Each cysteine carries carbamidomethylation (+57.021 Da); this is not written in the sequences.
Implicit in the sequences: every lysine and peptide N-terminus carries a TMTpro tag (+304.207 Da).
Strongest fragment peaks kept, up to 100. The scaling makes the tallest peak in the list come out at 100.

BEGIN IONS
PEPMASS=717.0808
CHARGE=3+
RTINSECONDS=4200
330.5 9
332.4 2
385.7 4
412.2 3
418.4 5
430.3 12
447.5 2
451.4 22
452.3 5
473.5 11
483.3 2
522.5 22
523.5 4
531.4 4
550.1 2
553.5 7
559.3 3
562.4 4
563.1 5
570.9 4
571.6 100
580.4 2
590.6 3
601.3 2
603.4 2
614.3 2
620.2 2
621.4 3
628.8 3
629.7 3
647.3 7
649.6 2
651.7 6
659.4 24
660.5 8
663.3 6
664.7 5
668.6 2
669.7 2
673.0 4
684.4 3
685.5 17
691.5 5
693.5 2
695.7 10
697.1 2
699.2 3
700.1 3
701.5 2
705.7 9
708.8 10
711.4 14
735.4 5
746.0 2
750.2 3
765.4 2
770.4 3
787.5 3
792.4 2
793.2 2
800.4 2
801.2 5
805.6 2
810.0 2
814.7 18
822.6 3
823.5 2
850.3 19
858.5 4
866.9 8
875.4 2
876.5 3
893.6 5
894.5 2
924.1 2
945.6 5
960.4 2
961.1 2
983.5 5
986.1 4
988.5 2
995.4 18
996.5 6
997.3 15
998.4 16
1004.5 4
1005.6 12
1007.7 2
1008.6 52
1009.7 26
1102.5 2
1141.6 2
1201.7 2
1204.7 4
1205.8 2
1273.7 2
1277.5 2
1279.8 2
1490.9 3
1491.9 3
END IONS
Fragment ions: 330.5 (y3^2 or b3^2); 418.4 (b1); 451.4 (y1); 452.3 (y1+i); 473.5 (y6^2); 522.5 (y2); 523.5 (y2+i); 531.4 (b2); 553.5 (b7^2); 571.6 (y8^2); 628.8 (y9^2); 659.4 (y3 or b3); 711.4 (p-18^3); 770.4 (y4-17); 787.5 (y4); 814.7 (b12^2); 822.6 (b4); 823.5 (b4+i); 850.3 (b13^2); 858.5 (y5); 866.9 (y13^2); 893.6 (b5); 894.5 (b5+i); 945.6 (y6); 1008.6 (b6); 1009.7 (b6+i); 1141.6 (y8); 1204.7 (b8); 1205.8 (b8+i)
Peptide: LLQYADPVSAQHAK (confidence 0.99)
Modified residues: only the fixed ones | Precursor error: +0.8 ppm | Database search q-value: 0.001 | Stretches of unproven order: Q3-Y4, Q11-H12

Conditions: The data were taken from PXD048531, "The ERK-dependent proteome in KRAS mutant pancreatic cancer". Sample from Homo sapiens. The study maps ERK-dependent protein and phosphosite changes in KRAS mutant pancreatic cancer cell lines treated with the selective ERK1/2 inhibitor SCH772984 or DMSO for 1 and 24 h. Each cell line forms one TMTpro 16-plex set (quadruplicates per condition and time), fractionated by high-pH reversed phase and analysed for global proteome and Fe-NTA/TiO2-enriched phosphoproteome. Urea lysis, reduction/alkylation, LysC/trypsin digestion, TMTpro 16-plex labelling, high-pH RP fractionation (24 proteome fractions; Fe-NTA then TiO2 phosphoenrichment), nanoLC C18 120 min on Orbitrap Fusion Lumos, SPS-MS3 for proteome, HCD MS2 for phosphoproteome. The sample: material: cultured cells; health: pancreatic ductal adenocarcinoma (KRAS mutant); extract: total peptides (global proteome); multiplexed conditions: SCH772984 1 uM vs vehicle (DMSO), 1 h and 24 h; fraction: 16. Enzyme used for proteolysis: trypsin. Data were collected with CID fragmentation on Orbitrap Fusion Lumos. MS2 resolution: low (0.5 m/z tolerance).